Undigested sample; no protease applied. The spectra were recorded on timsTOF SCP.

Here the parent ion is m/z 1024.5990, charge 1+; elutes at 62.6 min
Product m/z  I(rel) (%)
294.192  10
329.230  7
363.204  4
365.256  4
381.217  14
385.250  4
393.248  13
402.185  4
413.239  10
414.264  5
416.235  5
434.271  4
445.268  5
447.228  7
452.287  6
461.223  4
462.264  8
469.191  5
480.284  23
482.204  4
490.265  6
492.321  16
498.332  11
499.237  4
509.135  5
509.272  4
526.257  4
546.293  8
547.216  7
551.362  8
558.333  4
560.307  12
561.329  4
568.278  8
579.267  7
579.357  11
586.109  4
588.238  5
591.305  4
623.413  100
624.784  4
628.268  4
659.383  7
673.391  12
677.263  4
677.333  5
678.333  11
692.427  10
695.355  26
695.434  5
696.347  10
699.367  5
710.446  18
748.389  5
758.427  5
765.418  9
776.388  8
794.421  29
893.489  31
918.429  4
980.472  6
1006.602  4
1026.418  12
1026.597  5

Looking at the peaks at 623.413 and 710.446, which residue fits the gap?
The gap is 87.033, which matches serine (S), residue mass 87.032.

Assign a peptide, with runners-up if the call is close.
WQSPPVVVI
Probability correct: 0.99

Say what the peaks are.
m/z 381.217: int SPPV
m/z 393.248: int PPVV
m/z 482.204: b4-NH3
m/z 492.321: int PPVVV
m/z 623.413: y6
m/z 695.355: b6
m/z 696.347: b6 iso1
m/z 710.446: y7
m/z 794.421: b7
m/z 893.489: b8